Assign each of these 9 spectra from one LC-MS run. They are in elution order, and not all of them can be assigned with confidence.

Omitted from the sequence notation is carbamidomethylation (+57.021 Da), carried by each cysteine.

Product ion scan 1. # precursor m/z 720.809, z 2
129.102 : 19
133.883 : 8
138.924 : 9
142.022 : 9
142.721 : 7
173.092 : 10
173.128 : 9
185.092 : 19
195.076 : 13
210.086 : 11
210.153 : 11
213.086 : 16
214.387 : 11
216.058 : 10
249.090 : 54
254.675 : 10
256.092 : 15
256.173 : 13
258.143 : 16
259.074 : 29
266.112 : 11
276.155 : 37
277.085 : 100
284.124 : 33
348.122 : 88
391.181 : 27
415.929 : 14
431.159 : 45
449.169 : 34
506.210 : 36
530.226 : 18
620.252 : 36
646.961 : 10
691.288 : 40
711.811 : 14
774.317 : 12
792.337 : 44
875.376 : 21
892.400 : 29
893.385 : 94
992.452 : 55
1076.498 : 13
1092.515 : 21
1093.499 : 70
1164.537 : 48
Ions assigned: 276.155 [y_2+] | 391.181 [y_3+] | 506.210 [y_4+] | 620.252 [y_5+] | 691.288 [y_6+] | 792.337 [y_7+] | 893.385 [y_8+] | 992.452 [y_9+] | 1093.499 [y_10+] | 1164.537 [y_11+] | 277.085 [b_2+] | 348.122 [b_3+] | 449.169 [b_4+] | 129.102 [y_1-H2O+] | 258.143 [y_2-H2O+] | 875.376 [y_8-H2O+] | 213.086 [b_2-CH4SO+] | 259.074 [b_2-H2O+] | 284.124 [b_3-CH4SO+] | 431.159 [b_4-H2O+] | 530.226 [b_5-H2O+] | 249.090 [a_2+] | 711.811 [precursor-H2O++] | 173.092 [internal-AT]
Best candidate: M[+15.9949]EATVTTANN[+0.9840]DEK
Estimated confidence: fairly high

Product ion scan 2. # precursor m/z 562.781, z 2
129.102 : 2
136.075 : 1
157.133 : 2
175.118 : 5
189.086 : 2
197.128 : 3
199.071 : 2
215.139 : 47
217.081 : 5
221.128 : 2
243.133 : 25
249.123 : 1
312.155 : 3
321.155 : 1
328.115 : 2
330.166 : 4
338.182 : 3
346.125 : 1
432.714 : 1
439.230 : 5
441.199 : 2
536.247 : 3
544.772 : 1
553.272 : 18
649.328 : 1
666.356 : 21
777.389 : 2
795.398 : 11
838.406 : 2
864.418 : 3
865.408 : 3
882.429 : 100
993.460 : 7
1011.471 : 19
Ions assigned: 666.356 [y_5+] | 795.398 [y_6+] | 882.429 [y_7+] | 1011.471 [y_8+] | 243.133 [b_2+] | 330.166 [b_3+] | 129.102 [y_1-H2O+] | 649.328 [y_5-NH3+] | 865.408 [y_7-NH3+] | 993.460 [y_8-H2O+] | 312.155 [b_3-H2O+] | 441.199 [b_4-H2O+] | 215.139 [a_2+] | 189.086 [internal-ES-CO] | 199.071 [internal-ES-H2O] | 217.081 [internal-ES] | 328.115 [internal-ESQ[+0.9840]-H2O] | 346.125 [internal-ESQ[+0.9840]] | 136.075 [Imm-Y]
Best candidate: IESQ[+0.9840]YKNNK
Estimated confidence: fairly high
Next best: IESQYKNN[+0.9840]K (very low)
The fragments leave the site open.

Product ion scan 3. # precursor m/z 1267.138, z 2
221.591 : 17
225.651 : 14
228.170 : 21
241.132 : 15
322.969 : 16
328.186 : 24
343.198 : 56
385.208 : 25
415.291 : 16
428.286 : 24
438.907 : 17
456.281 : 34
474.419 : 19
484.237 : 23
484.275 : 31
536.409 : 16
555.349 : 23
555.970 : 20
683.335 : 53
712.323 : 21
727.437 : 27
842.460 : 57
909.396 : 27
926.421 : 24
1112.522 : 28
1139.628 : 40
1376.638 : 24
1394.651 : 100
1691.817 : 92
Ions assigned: 683.335 [y_6+] | 926.421 [y_8+] | 1112.522 [y_10+] | 1394.651 [y_13+] | 1691.817 [y_16+] | 228.170 [b_2+] | 343.198 [b_3+] | 456.281 [b_4+] | 555.349 [b_5+] | 727.437 [b_7+] | 842.460 [b_8+] | 1139.628 [b_11+] | 909.396 [y_8-NH3+] | 1376.638 [y_13-H2O+] | 428.286 [a_4+] | 328.186 [internal-DIV]
Best candidate: VKDIVTADPSLPNASVQN[+0.9840]GTQYSK
Estimated confidence: fairly high

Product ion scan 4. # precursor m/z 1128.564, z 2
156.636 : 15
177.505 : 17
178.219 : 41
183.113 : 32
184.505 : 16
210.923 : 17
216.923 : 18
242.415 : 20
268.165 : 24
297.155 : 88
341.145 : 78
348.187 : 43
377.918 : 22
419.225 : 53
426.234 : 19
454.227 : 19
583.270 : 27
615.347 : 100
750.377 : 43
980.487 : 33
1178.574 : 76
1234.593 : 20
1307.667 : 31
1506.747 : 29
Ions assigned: 348.187 [y_3+] | 419.225 [y_4+] | 615.347 [y_6+] | 1178.574 [y_12+] | 1506.747 [y_15+] | 980.487 [y_19++] | 183.113 [b_2+] | 297.155 [b_3+] | 750.377 [b_7+] | 268.165 [internal-PVA] | 341.145 [internal-NPE] | 454.227 [internal-PENL] | 583.270 [internal-PENLE]
Best candidate: [+26.0157]-GVNPENLEAKGFGSSQPVASNK
Estimated confidence: low

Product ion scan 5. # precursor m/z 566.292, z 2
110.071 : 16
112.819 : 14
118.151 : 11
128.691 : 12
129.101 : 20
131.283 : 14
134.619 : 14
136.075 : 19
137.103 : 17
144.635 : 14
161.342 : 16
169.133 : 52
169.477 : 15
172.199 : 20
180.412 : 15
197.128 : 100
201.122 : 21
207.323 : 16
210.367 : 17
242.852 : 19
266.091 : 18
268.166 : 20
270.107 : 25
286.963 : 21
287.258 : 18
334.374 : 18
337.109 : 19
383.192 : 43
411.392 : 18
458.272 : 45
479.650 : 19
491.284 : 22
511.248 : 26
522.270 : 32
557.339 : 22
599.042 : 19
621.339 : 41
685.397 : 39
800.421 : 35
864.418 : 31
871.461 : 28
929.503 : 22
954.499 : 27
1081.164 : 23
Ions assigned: 522.270 [y_4+] | 621.339 [y_5+] | 864.418 [y_7+] | 197.128 [b_2+] | 268.166 [b_3+] | 383.192 [b_4+] | 511.248 [b_5+] | 458.272 [y_4-CH4SO+] | 557.339 [y_5-CH4SO+] | 685.397 [y_6-CH4SO+] | 800.421 [y_7-CH4SO+] | 871.461 [y_8-CH4SO+] | 169.133 [a_2+]
Best candidate: [+26.0157]-IGADQVLSM[+15.9949]R
Estimated confidence: fairly high

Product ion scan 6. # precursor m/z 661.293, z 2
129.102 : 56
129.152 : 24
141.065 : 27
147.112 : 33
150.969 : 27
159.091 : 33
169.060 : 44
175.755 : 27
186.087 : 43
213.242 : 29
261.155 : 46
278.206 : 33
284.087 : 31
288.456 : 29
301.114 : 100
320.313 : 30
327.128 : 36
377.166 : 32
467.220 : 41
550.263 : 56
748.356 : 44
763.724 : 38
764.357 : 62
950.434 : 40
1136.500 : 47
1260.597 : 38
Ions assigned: 147.112 [y_1+] | 261.155 [y_3+] | 550.263 [y_5+] | 764.357 [y_7+] | 950.434 [y_8+] | 1136.500 [y_10+] | 186.087 [b_2+] | 301.114 [b_3+] | 129.102 [y_1-H2O+] | 169.060 [b_2-NH3+] | 284.087 [b_3-NH3+] | 159.091 [Imm-W]
Best candidate: ANDAWDVSW[+15.9949]GGK
Estimated confidence: medium

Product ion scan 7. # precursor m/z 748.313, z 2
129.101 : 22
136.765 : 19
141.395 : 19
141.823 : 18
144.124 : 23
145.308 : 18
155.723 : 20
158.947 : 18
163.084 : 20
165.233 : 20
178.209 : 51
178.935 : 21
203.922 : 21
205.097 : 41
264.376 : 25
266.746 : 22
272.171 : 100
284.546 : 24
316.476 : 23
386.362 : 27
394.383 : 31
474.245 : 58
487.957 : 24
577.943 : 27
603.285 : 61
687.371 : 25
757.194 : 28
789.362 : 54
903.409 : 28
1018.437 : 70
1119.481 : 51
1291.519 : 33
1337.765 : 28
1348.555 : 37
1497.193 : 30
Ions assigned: 272.171 [y_2+] | 474.245 [y_3+] | 603.285 [y_4+] | 789.362 [y_5+] | 903.409 [y_6+] | 1018.437 [y_7+] | 1119.481 [y_8+] | 1291.519 [y_10+] | 1348.555 [y_11+] | 205.097 [b_2+]
Best candidate: FGGDTDNWEW[+15.9949]PR
Estimated confidence: medium

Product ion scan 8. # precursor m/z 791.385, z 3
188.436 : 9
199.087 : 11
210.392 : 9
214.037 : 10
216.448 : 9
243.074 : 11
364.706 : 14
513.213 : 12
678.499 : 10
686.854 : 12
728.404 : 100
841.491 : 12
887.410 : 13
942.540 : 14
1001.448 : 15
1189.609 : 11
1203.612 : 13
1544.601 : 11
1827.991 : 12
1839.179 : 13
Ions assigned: 728.404 [y_6+] | 364.706 [y_6++] | 841.491 [y_7+] | 942.540 [y_8+] | 1203.612 [y_10+] | 199.087 [b_3++] | 887.410 [b_7+] | 1001.448 [b_8+]
Best candidate: GW[+15.9949]HVDYINPANM[+15.9949]TIPQTNLR
Estimated confidence: very low

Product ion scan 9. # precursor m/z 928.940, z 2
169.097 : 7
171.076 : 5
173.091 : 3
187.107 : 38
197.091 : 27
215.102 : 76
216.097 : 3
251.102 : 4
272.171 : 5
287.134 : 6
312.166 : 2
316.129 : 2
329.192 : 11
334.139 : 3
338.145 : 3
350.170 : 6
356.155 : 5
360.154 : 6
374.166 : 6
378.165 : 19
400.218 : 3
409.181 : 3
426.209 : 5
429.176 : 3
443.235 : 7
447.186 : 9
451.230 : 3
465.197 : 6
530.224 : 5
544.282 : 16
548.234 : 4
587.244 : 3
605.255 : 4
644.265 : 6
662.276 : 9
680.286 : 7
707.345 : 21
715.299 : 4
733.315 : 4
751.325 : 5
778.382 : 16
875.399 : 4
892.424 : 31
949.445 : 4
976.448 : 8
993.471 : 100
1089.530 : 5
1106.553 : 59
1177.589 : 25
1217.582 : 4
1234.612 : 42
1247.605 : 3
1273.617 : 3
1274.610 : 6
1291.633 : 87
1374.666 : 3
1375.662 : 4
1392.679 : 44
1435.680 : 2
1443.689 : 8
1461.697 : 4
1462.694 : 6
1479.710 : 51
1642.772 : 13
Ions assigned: 272.171 [y_2+] | 329.192 [y_3+] | 443.235 [y_4+] | 544.282 [y_5+] | 707.345 [y_6+] | 778.382 [y_7+] | 892.424 [y_8+] | 993.471 [y_9+] | 1106.553 [y_10+] | 1177.589 [y_11+] | 1234.612 [y_12+] | 1291.633 [y_13+] | 1392.679 [y_14+] | 1479.710 [y_15+] | 1642.772 [y_16+] | 215.102 [b_2+] | 378.165 [b_3+] | 465.197 [b_4+] | 680.286 [b_7+] | 751.325 [b_8+] | 312.166 [y_3-NH3+] | 426.209 [y_4-NH3+] | 875.399 [y_8-NH3+] | 976.448 [y_9-NH3+] | 1089.530 [y_10-NH3+] | 1217.582 [y_12-NH3+] | 1273.617 [y_13-H2O+] | 1274.610 [y_13-NH3+] | 1374.666 [y_14-H2O+] | 1375.662 [y_14-NH3+] | 1461.697 [y_15-H2O+] | 1462.694 [y_15-NH3+] | 197.091 [b_2-H2O+] | 360.154 [b_3-H2O+] | 447.186 [b_4-H2O+] | 548.234 [b_5-H2O+] | 605.255 [b_6-H2O+] | 662.276 [b_7-H2O+] | 733.315 [b_8-H2O+] | 187.107 [a_2+] | 350.170 [a_3+] | 216.097 [internal-TN] | 251.102 [internal-YS] | 287.134 [internal-TNA] | 400.218 [internal-AITN]
Best candidate: [+42.0106]-TAYSTGGAITNAYTNGPR
Estimated confidence: medium

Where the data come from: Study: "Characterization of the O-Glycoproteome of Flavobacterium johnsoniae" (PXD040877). The sample was sourced from Flavobacterium johnsoniae UW101. Sample details: strain: UW101; extract: SDS-PAGE gel bands, trypsin digest. The digesting enzyme was trypsin. Measured on Orbitrap Fusion Lumos.